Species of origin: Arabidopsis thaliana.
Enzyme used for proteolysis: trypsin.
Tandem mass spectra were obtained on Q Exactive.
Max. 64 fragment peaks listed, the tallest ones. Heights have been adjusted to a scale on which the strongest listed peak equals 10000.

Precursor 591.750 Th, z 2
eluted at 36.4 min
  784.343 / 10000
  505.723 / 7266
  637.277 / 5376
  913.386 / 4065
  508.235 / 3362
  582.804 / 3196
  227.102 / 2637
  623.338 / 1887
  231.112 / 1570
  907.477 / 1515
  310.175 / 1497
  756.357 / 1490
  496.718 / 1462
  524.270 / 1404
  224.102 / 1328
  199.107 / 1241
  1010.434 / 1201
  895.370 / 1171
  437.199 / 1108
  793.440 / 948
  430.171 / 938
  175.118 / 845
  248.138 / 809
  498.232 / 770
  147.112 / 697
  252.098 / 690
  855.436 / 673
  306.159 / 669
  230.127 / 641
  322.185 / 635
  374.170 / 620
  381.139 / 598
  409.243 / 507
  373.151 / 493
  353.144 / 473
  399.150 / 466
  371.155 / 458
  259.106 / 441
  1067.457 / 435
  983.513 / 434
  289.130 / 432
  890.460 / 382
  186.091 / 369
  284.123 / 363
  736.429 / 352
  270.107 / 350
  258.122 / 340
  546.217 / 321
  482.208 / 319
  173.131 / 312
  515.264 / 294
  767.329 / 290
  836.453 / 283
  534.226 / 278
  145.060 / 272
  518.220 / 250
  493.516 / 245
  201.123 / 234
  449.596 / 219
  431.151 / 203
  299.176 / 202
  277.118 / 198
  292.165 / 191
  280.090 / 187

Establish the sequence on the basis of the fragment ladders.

Taking the precursor at m/z 591.750 with its charge of 2+, we get a neutral mass of 1181.485 Da.

Series: y; read from: C-terminus; start: water plus a proton (19.018):
y1 175.118: +156.100 = R
y2 306.159: +131.041 = M
y3 437.199: +131.040 = M
y4 508.235: +71.036 = A
y5 637.277: +129.042 = E
y6 784.343: +147.066 = F
y7 913.386: +129.043 = E
y8 1010.434: +97.048 = P
y9 1067.457: +57.023 = G
Difference between MH+ and the last y ion: 115.04 = maybe D

b series, N-terminal residue first, counted from a proton (1.007):
b 270.107: +269.100 = residues not identified by this step
b 399.150: +129.043 = E
b 546.217: +147.067 = F

Reading, N- to C-terminus: {115.04}GPEFEAMMR (unresolved stretches are given as masses).

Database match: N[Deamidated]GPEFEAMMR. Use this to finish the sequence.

115.04: N[Deamidated], 115.027 by calculation
The whole peptide comes to 1181.485 Da, against 1181.485 measured.

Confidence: 99%
Labelled peaks: 145.060 is a2, 175.118 is y1, 199.107 is internal PE-CO, 227.102 is internal PE, 252.098 is b3-H2O, 259.106 is internal EF-H2O, 270.107 is b3, 277.118 is internal EF, 284.123 is internal GPE, 289.130 is y2-NH3, 306.159 is y2, 371.155 is a4, 374.170 is internal PEF, 381.139 is b4-H2O, 399.150 is b4, 437.199 is y3, 496.718 is y8-H2O^2, 505.723 is y8^2, 508.235 is y4, 518.220 is a5, 546.217 is b5, 637.277 is y5, 784.343 is y6, 895.370 is y7-H2O, 913.386 is y7, 1010.434 is y8, 1067.457 is y9